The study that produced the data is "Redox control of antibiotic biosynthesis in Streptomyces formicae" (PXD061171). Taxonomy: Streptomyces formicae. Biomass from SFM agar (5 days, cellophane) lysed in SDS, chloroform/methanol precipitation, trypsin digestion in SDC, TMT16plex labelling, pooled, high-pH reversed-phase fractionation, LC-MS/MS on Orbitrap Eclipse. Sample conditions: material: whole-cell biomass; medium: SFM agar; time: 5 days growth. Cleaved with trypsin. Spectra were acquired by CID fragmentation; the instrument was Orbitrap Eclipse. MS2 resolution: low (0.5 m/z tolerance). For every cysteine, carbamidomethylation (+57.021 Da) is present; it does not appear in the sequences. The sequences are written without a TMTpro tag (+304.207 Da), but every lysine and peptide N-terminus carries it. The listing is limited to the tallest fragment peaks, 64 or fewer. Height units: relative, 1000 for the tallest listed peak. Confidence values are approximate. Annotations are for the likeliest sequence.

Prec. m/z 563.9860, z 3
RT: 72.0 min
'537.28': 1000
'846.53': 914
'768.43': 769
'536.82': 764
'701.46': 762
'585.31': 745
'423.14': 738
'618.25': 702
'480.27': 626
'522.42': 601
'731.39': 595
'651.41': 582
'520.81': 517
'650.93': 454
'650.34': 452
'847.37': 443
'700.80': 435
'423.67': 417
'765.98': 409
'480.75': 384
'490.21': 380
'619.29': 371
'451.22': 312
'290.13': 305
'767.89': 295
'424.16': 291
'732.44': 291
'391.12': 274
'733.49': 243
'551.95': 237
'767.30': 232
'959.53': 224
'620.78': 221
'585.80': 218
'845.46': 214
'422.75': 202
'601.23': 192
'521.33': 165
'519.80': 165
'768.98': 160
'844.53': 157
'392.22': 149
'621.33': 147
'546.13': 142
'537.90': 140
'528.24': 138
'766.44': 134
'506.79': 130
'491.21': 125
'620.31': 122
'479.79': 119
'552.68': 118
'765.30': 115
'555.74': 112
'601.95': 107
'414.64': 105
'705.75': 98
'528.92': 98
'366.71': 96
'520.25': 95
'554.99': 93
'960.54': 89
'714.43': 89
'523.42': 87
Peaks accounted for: b8++ (537.28), b6+ (846.53), y5+ (618.25), b7++ (480.27), y6+ (731.39), b10++ (650.34), b6+ 13C (847.37), b11++ (700.80), b6++ (423.67), y4+ (490.21), y5+ 13C (619.29), y2+ (290.13), y6+ 13C (732.44), y3+ (391.12), b7+ (959.53), y7++ (422.75), y5-NH3+ or b9++ (601.23), y7+ (844.53), y4+ 13C (491.21), b7+ 13C (960.54)
Peptide call: QIDGGALLQVTDR
Match confidence: 0.99
Calculated mass: 1688.9382 Da | Mass error: -1.2 ppm | Matched intensity: 41% | Backbone bonds with an ion: 6 of 12 | Protein match: Bifunctional purine biosynthesis protein PurH (purH, A0A291QEP5) | Location: 371-383 | Taxon: Streptomyces formicae